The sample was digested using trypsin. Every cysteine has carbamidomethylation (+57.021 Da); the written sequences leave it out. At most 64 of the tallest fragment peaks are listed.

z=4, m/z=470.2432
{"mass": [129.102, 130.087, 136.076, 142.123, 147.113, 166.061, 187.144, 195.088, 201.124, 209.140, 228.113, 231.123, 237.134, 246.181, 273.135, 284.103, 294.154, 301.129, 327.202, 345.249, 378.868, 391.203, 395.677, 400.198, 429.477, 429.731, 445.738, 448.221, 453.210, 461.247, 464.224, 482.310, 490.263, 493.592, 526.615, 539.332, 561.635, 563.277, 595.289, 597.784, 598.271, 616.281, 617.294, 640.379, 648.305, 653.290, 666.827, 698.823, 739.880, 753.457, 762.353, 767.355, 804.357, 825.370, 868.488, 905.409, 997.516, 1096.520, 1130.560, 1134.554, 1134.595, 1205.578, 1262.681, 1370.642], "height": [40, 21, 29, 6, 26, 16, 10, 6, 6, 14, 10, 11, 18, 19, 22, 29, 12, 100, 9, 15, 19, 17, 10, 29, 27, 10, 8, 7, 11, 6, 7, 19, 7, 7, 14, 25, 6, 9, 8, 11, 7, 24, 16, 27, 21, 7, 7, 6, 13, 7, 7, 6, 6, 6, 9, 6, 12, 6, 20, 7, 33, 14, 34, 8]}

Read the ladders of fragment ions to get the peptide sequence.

The precursor at m/z 470.2432, charge 4+, has a neutral mass of 1876.944 Da.

y ladder (C-terminus first), start = water + proton (19.018):
y1 147.113: +128.095 = K
y2 246.181: +99.068 = V
y3 345.249: +99.068 = V
y4 482.310: +137.061 = H
y5 539.332: +57.022 = G
y6 640.379: +101.047 = T
y7 753.457: +113.078 = L/I
y8 868.488: +115.031 = D
y9 997.516: +129.028 = E
y11 1262.681: +265.165 = maybe H + K; order not shown
Remainder from the last y ion to MH+: 615.27 = a gap, not read here

b ladder (N-terminus first), start = proton (1.007):
b2 301.129: +300.122 = maybe H + Y, or N + W; order not shown
b3 400.198: +99.069 = V
b5 616.281: +216.083 = maybe D + T, or E + S; order not shown

The steps fix [300.122 Da]V[216.083 Da][265.165 Da]EDLTGHVVK, where a mass stands for residues that they leave open. L is written for L/I.

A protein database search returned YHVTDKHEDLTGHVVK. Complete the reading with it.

300.122 = YH (calculated 300.122)
216.083 = TD (calculated 216.075)
265.165 = KH (calculated 265.154)
The whole peptide comes to 1876.943 Da, against 1876.944 measured.

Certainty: 0.99
Labelled peaks: 147.113 = y1, 246.181 = y2, 345.249 = y3, 482.310 = y4, 539.332 = y5, 640.379 = y6, 753.457 = y7, 868.488 = y8, 997.516 = y9, 1134.595 = y10, 378.868 = y10^3, 1262.681 = y11, 739.880 = y13^2, 493.592 = y13^3, 526.615 = y14^3, 429.477 = y15^4, 301.129 = b2, 400.198 = b3, 616.281 = b5, 698.823 = b12^2, 767.355 = b13^2, 129.102 = y1-H2O, 130.087 = y1-NH3, 490.263 = y9-H2O^2, 598.271 = b5-H2O, 273.135 = a2, 195.088 = GH internal, 201.124 = VT internal, 209.140 = HV-CO internal, 237.134 = HV internal, 294.154 = GHV internal, 453.210 = HVTD internal, 136.076 = immonium Y, 429.731 = y15^4 13C